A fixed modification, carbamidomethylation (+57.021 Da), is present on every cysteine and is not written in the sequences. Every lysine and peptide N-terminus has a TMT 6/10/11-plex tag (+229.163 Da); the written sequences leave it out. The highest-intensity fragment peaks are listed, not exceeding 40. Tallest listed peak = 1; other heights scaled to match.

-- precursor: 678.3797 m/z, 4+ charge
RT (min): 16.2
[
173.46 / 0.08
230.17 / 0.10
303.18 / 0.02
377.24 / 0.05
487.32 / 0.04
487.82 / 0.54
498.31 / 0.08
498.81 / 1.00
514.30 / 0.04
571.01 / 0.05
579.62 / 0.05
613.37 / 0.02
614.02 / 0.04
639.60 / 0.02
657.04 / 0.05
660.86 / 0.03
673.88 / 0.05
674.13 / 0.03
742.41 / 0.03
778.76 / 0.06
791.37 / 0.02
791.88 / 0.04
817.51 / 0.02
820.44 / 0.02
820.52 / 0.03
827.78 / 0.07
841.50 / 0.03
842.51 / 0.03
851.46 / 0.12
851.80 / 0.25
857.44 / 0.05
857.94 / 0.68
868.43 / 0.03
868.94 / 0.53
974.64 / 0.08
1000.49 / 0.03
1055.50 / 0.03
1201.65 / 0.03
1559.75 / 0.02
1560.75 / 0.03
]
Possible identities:
1. FHVEEEGKGQDPSGKK plus a sodium ion in place of a proton (+21.982 Da), site not determined: about even, 40%
2. other: about even, 60%
What each peak is:
[
173.46 / 0.08 n/a
230.17 / 0.10 intact tag
303.18 / 0.02 n/a
377.24 / 0.05 b1
487.32 / 0.04 n/a
487.82 / 0.54 y5 2+
498.31 / 0.08 n/a
498.81 / 1.00 n/a
514.30 / 0.04 b2
571.01 / 0.05 y10 3+
579.62 / 0.05 b11 3+
613.37 / 0.02 b3
614.02 / 0.04 y11 3+
639.60 / 0.02 n/a
657.04 / 0.05 y12 3+
660.86 / 0.03 n/a
673.88 / 0.05 prec-H2O 4+
674.13 / 0.03 prec-NH3 4+
742.41 / 0.03 b4
778.76 / 0.06 y15 3+
791.37 / 0.02 n/a
791.88 / 0.04 n/a
817.51 / 0.02 n/a
820.44 / 0.02 n/a
820.52 / 0.03 n/a
827.78 / 0.07 n/a
841.50 / 0.03 n/a
842.51 / 0.03 n/a
851.46 / 0.12 n/a
851.80 / 0.25 n/a
857.44 / 0.05 n/a
857.94 / 0.68 n/a
868.43 / 0.03 n/a
868.94 / 0.53 b11 2+
974.64 / 0.08 y5
1000.49 / 0.03 b6
1055.50 / 0.03 n/a
1201.65 / 0.03 n/a
1559.75 / 0.02 n/a
1560.75 / 0.03 n/a
]

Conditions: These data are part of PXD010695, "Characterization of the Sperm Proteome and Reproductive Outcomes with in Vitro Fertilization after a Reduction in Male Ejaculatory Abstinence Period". Sample: Homo sapiens. Recorded for this sample: material: sperm from semen; clinical group: normal. The protein sample was treated with trypsin for digestion. Fragmentation: HCD; instrument: Orbitrap Fusion.